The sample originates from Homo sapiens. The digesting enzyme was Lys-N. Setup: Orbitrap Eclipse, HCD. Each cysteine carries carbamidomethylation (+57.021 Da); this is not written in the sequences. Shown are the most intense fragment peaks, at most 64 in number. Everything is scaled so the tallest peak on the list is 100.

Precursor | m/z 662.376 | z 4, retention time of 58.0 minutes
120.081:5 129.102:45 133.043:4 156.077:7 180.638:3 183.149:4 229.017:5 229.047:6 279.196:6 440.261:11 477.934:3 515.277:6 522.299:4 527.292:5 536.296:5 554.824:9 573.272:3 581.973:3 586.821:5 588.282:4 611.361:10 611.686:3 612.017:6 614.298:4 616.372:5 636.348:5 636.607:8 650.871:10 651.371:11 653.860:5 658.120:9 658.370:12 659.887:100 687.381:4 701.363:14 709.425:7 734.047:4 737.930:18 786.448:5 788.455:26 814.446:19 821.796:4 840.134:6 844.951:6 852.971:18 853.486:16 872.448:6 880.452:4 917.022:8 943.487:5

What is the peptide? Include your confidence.
KGCLELIKETGVPIAGRHAVVVGRS [very high, 99%]

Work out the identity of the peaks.
- Imm-C(cam), 133.04
- y13+++, 440.26
- b9-H2O++, 527.29
- b9++, 536.30
- y11++, 554.82
- b10++, 586.82
- b5+, 588.28
- y12++, 611.36
- y18+++, 611.69
- y18+++ isotope, 612.02
- y6+, 616.37
- y13-NH3++, 651.37
- p-NH3++++, 658.12
- p-NH3++++ isotope, 658.37
- y13++, 659.89
- b6+, 701.36
- y14++, 709.43
- y15++, 737.93
- a7+, 786.45
- y16++, 788.46
- b7+, 814.45
- y24+++, 840.13
- y17++, 852.97
- y18++, 917.02

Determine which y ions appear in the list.
y6, y11, y12, y13, y14, y15, y16, y17, y18 and y24.

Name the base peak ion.
m/z 659.887 corresponds to y13++, i.e. the last 13 residues (PIAGRHAVVVGRS), charge 2+.

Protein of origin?
C-1-tetrahydrofolate synthase, cytoplasmic (MTHFD1, P11586), residues 150 to 174.

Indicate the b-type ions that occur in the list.
b5, b6, b7, b9 and b10.